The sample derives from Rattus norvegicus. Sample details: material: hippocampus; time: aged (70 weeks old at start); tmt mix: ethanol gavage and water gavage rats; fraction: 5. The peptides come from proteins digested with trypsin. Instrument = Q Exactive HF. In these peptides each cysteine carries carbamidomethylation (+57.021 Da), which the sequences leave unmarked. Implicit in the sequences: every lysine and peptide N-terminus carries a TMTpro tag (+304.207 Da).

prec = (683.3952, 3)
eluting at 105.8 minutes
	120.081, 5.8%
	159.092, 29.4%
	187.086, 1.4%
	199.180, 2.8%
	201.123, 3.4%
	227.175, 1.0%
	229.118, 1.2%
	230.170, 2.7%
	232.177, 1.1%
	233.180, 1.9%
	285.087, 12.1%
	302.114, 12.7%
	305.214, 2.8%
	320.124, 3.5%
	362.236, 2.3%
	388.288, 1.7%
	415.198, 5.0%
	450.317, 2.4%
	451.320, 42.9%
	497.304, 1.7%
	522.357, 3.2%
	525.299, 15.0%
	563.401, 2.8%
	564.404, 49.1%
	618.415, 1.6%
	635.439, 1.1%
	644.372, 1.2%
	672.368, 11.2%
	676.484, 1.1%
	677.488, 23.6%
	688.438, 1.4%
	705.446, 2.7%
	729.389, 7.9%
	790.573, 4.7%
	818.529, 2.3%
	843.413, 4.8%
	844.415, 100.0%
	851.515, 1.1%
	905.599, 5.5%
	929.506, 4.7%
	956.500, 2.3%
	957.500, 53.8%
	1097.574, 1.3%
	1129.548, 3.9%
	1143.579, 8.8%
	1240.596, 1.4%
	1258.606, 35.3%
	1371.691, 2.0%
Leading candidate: GYFGDIWDIILK - 0.99
Monoisotopic mass: 2047.1639 Da
From protein: Fatty-acid amide hydrolase 1 (Faah, P97612)
Residues: 525-536
Species: Rattus norvegicus
Precursor neutral mass: 2047.164 Da
Residues whose order the peaks leave open: none
Fragment annotation: 120.08 imm F, 159.09 imm W, 199.18 int II-CO, 201.12 int DI-CO, 227.18 int II, 229.12 int DI, 302.11 int WD, 305.21 whole tag, 320.12 int FGD, 362.24 b1, 415.20 int DIW, 451.32 y1, 497.30 a2, 525.30 b2, 564.40 y2, 644.37 a3, 672.37 b3, 677.49 y3, 729.39 b4, 790.57 y4, 844.42 b5, 905.60 y5, 929.51 a6, 957.50 b6, 1143.58 b7, 1240.60 b8-H2O, 1258.61 b8, 1371.69 b9